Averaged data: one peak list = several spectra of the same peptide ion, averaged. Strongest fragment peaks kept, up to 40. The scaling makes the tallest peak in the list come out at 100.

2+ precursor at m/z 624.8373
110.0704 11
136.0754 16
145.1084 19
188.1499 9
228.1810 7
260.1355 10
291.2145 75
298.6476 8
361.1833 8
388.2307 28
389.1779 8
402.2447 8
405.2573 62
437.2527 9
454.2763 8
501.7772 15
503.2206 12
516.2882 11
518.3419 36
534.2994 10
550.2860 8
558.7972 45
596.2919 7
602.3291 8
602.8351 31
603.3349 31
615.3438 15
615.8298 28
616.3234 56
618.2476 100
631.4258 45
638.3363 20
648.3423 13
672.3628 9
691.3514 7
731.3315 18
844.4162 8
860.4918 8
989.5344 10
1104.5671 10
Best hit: [+144.1021]-DENDLLNK[+144.1021]
ID confidence: 99%
PTMs: an iTRAQ 4-plex tag on the N-terminus and an iTRAQ 4-plex tag on K8; Backbone bonds with an ion: 7 of 7; Residues whose order the peaks leave open: none
Fragment annotation:
| m/z | ion |
|---|---|
| 145.1084 | whole tag |
| 260.1355 | b1 |
| 291.2145 | y1 |
| 361.1833 | a2 |
| 388.2307 | y2-NH3 |
| 389.1779 | b2 |
| 405.2573 | y2 |
| 503.2206 | b3 |
| 518.3419 | y3 |
| 615.8298 | precursor-H2O^2 |
| 616.3234 | precursor-NH3^2 |
| 618.2476 | b4 |
| 631.4258 | y4 |
| 731.3315 | b5 |
| 844.4162 | b6 |
| 860.4918 | y6 |
| 989.5344 | y7 |

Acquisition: The sample originates from Plasmodium falciparum. Which fragmentation method? HCD.